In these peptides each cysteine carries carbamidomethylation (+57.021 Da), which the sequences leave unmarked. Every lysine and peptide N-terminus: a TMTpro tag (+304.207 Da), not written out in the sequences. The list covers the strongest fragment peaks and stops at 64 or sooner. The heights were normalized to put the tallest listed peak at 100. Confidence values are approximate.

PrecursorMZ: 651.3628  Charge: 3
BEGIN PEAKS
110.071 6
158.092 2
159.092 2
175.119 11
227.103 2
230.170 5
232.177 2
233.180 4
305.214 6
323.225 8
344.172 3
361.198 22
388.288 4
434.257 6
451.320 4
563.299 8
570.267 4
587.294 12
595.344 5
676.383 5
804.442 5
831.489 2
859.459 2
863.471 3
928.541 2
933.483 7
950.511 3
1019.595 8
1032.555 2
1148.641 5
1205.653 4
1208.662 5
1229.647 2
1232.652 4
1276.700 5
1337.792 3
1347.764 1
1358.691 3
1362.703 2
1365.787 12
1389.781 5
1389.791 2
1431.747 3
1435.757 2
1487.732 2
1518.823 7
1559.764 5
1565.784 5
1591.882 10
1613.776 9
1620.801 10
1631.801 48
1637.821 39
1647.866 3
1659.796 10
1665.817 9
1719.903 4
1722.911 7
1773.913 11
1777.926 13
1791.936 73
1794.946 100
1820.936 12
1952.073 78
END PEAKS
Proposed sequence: EELQEKPEWR
Estimated confidence: 0.99
Molecular formula: C75[13C]14H140N18[15N]4O26
Theoretical neutral mass: 1951.0660 Da
Intensity explained: 34%
Organism: Rattus norvegicus
Neutral mass: 1951.067 Da
Peak labels: 175.12: y1; 361.20: y2; 587.29: y4; 1019.60: y5; 1148.64: y6; 1276.70: y7; 1389.78: y8; 1518.82: y9; 434.26: b1; 563.30: b2; 676.38: b3; 804.44: b4; 933.48: b5; 1365.79: b6; 1591.88: b8; 158.09: y1-17; 344.17: y2-17; 570.27: y4-17; 1337.79: a6; 1952.07: prec; 159.09: Imm-W; 305.21: intact tag

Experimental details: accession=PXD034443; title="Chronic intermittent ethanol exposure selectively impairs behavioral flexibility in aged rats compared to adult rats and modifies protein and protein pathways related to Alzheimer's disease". The sample was sourced from Rattus norvegicus. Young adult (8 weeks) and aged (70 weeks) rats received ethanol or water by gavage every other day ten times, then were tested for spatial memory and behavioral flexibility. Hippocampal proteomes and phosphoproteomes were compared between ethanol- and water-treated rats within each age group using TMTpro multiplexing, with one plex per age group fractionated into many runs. Experimental condition: material: hippocampus; time: aged (70 weeks old at start); tmt mix: ethanol gavage and water gavage rats; fraction: 18. Protein cleavage by trypsin. Instrument for these spectra: Q Exactive HF.